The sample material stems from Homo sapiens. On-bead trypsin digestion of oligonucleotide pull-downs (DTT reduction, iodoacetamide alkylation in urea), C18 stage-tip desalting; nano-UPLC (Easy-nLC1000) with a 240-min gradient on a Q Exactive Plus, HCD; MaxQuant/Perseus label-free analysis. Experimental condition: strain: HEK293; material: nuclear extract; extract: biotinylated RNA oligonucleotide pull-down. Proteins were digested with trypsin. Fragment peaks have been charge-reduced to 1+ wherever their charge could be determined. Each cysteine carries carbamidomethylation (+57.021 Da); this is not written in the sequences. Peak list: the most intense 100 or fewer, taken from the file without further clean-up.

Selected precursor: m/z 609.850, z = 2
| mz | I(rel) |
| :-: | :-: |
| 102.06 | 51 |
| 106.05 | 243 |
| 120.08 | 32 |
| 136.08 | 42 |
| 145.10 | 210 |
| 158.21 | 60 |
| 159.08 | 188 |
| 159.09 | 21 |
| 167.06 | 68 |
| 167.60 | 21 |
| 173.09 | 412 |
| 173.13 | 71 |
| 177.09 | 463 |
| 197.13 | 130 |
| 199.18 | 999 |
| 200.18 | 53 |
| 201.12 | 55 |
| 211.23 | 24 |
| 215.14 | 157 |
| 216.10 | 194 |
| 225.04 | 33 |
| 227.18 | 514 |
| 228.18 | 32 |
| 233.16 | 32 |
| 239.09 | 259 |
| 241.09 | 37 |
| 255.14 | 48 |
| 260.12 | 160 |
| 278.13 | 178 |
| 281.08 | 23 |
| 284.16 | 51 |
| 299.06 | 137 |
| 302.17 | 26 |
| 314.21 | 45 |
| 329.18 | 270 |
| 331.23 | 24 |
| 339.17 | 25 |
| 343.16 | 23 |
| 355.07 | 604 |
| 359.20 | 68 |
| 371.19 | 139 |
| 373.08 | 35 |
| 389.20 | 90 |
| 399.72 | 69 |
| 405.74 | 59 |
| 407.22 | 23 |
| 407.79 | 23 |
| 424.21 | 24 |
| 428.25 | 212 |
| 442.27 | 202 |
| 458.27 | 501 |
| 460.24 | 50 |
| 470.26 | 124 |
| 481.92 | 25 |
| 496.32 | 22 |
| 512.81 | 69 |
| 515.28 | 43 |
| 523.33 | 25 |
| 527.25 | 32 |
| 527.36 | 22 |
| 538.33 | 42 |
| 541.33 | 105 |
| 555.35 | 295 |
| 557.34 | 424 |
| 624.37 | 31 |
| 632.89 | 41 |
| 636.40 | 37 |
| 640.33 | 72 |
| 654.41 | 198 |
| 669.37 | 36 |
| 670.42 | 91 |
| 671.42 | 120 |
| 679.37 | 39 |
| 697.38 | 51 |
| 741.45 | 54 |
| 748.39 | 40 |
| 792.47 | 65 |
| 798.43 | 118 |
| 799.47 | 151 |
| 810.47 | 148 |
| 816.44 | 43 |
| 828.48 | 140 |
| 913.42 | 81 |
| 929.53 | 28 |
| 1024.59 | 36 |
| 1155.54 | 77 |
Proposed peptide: LISQIVSSITAS [99%]
PTMs: none | Calculated mass: 1217.6867 Da | Matched intensity: 43% | Cleavages seen: 9 of 11 | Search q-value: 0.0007 | Termini: one end was not made by the enzyme | Order taken from the database: Q4-I5
Fragment matches:
* 106.05 = y1
* 159.08 = y2-H2O
* 177.09 = y2
* 199.18 = a2
* 200.18 = a2 M+1
* 227.18 = b2
* 228.18 = b2 M+1
* 260.12 = y3-H2O
* 278.13 = y3
* 284.16 = internal-SIT-H2O
* 302.17 = internal-SIT
* 314.21 = b3
* 329.18 = internal-ISQ
* 389.20 = internal-SSIT
* 428.25 = internal-SQIV
* 460.24 = y5-H2O
* 538.33 = b5-NH3
* 555.35 = b5
* 636.40 = b6-H2O
* 654.41 = b6
* 741.45 = b7
* 810.47 = b8-H2O
* 828.48 = b8
* 1024.59 = b10-H2O